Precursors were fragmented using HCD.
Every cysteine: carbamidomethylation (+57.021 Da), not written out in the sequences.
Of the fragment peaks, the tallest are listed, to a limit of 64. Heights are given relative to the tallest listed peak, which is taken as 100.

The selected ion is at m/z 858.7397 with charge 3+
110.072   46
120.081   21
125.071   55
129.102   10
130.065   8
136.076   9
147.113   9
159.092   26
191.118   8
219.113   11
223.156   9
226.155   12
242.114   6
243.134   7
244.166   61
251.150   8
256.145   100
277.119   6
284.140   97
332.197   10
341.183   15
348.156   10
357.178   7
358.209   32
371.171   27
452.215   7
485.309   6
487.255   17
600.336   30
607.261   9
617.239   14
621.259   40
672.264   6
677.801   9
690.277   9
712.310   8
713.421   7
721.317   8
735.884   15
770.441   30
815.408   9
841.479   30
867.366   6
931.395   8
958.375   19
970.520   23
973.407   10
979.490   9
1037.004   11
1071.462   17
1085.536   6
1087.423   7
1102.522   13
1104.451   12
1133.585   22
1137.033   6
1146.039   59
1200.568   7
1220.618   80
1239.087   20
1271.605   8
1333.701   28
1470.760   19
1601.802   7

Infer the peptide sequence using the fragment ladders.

The precursor has m/z 858.7397 and charge 3+, which gives a neutral mass of 2573.197 Da.

y series from the C-terminal end, starting value H2O + H+ (19.018):
y1 147.113: +128.095 = K
y2 244.166: +97.053 = P
y3 358.209: +114.043 = N
y4 487.255: +129.046 = E
y5 600.336: +113.081 = L/I
y6 713.421: +113.085 = L/I
y7 770.441: +57.020 = G
y8 841.479: +71.038 = A
y9 970.520: +129.041 = E
y10 1133.585: +163.065 = Y
y11 1220.618: +87.033 = S
y12 1333.701: +113.083 = L/I
y13 1470.760: +137.059 = H
y14 1601.802: +131.042 = M
From the end of the y ladder to the whole peptide (MH+): 972.40 = residues not identified by this step

We read the b series from the N-terminus, starting from a proton (1.007):
b2 284.140: +283.133 = a gap that could be P + W
b3 371.171: +87.031 = S
b5 617.239: +246.068 = a gap that could be D + M
b? 973.407: +356.168 = residues not identified by this step
b? 1104.451: +131.044 = M

Partial sequence: {283.133}S{246.068}{356.168}MHLSYEAGLLENPK. Any L could be I.

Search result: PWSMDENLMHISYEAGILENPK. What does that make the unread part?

- PW: calculated 283.132, observed 283.133
- MD: calculated 246.067, observed 246.068
- ENL: calculated 356.170, observed 356.168
The peptide's calculated mass is 2573.193 Da.

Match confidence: 99%
Marked peaks: y1 147.11 | y2 244.17 | y3 358.21 | y4 487.26 | y5 600.34 | y6 713.42 | y7 770.44 | y8 841.48 | y9 970.52 | y10 1133.59 | y11 1220.62 | y12 1333.70 | y13 1470.76 | y13²⁺ 735.88 | y14 1601.80 | y17²⁺ 979.49 | y18²⁺ 1037.00 | y19²⁺ 1102.52 | y20²⁺ 1146.04 | y21²⁺ 1239.09 | b2 284.14 | b3 371.17 | b5 617.24 | b8 973.41 | b9 1104.45 | b10²⁺ 621.26 | b11²⁺ 677.80 | b12²⁺ 721.32 | b14²⁺ 867.37 | b16²⁺ 931.40 | y1-H2O 129.10 | y2-H2O 226.16 | y3-NH3 341.18 | y20-H2O²⁺ 1137.03 | b9-NH3 1087.42 | b12-H2O²⁺ 712.31 | a2 256.15 | internal HI-CO 223.16 | internal LE 243.13 | internal HI 251.15 | internal ENL 357.18 | imm. H 110.07 | imm. Y 136.08 | imm. W 159.09